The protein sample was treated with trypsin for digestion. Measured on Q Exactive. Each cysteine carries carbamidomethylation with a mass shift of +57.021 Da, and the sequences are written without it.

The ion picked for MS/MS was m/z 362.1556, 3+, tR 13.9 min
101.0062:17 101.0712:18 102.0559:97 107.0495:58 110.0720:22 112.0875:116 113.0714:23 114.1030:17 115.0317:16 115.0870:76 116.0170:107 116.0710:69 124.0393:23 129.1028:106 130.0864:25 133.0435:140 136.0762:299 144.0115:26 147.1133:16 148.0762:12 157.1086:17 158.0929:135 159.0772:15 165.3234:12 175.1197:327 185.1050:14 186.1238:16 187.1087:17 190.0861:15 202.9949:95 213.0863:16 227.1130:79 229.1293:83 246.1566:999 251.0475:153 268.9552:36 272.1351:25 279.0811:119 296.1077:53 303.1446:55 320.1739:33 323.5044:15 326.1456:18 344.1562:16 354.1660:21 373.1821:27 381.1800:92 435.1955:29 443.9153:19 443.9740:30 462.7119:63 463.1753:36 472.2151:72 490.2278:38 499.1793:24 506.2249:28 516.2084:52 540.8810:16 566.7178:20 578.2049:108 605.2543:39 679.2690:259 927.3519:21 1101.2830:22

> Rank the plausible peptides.
1. CYRDEDAR: 99%

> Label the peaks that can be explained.
y1 (175.1197), y2 (246.1566), y4 (490.2278), y5 (605.2543), y6++ (381.1800), y7++ (462.7119), y1-H2O (157.1086), y1-NH3 (158.0929), y2-NH3 (229.1293), y3-NH3 (344.1562), y4-H2O (472.2151), b3-NH3 (463.1753), b4-NH3 (578.2049), a1 (133.0435), a2 (296.1077), int. RD (272.1351), int. YR (320.1739), int. RDED (516.2084), Imm-E (102.0559), Imm-R-NH3 (112.0875), Imm-Y (136.0762)

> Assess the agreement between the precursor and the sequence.
Against the calculated m/z of 362.1541, the error is +4.2 ppm.

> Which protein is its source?
Aspartate--tRNA ligase (aspS, A0A0B7GXJ0, Treponema phagedenis), residues 222 to 229 (other genes whose proteins hold it: 4).

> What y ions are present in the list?
y1, y2, y4, y5, y6 and y7.

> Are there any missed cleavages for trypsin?
1, on the C-terminal side of R3.